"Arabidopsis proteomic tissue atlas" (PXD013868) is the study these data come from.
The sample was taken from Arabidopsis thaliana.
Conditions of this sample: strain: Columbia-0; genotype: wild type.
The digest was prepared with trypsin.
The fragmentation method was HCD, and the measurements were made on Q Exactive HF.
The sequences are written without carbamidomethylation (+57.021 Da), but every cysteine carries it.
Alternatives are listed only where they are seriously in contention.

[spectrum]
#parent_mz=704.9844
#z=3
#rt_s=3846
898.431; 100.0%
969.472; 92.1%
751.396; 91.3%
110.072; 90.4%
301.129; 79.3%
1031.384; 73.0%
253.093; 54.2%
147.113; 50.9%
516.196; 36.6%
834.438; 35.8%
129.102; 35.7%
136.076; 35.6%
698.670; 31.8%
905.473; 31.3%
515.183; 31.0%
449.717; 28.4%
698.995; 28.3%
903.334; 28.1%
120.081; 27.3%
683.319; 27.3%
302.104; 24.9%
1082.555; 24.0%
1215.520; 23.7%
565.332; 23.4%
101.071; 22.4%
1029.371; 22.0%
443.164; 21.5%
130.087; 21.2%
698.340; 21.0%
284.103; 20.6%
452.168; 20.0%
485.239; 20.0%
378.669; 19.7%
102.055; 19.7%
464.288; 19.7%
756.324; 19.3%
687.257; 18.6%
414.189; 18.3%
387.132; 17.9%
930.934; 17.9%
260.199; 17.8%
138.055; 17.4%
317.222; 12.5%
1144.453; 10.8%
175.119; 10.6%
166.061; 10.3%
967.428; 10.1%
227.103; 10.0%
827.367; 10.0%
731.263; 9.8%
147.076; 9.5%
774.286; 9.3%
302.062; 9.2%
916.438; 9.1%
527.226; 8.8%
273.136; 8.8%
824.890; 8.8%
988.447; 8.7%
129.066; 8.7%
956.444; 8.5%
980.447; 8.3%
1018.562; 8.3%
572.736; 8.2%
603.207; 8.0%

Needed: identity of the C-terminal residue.
The residue is lysine (K).

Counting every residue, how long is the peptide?
The peptide has 18 residues.

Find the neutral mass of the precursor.
2111.931 Da, calculated as (m/z − 1.00728) × 3.

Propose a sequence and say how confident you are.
{"YHPECSEQLAM[+15.9949]GETFGIK": "very high"}

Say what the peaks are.
101.071 = Imm-Q | 102.055 = Imm-E | 110.072 = Imm-H | 120.081 = Imm-F | 129.102 = y1-H2O | 130.087 = y1-NH3 | 136.076 = Imm-Y | 147.113 = y1 | 227.103 = internal PE | 260.199 = y2 | 273.136 = a2 | 301.129 = b2 | 317.222 = y3 | 387.132 = internal PEC | 443.164 = b7-H2O^2 | 449.717 = y8^2 | 452.168 = b7^2 | 464.288 = y4 | 485.239 = y9^2 | 516.196 = b8^2 | 527.226 = b4 | 565.332 = y5 | 572.736 = b9^2 | 603.207 = internal PECSE | 687.257 = b5 | 731.263 = internal PECSEQ | 751.396 = y7 | 774.286 = b6 | 834.438 = y8-CH4SO | 898.431 = y8 | 903.334 = b7 | 905.473 = y9-CH4SO | 969.472 = y9 | 1018.562 = y10-CH4SO | 1031.384 = b8 | 1082.555 = y10 | 1144.453 = b9 | 1215.520 = b10

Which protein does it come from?
ACT domain-containing protein ACR12 (ACR12, Q9LZ23), residues 182 to 199; it is shared, with other genes numbering 2.

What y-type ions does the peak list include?
y1, y2, y3, y4, y5, y7, y8, y9 and y10.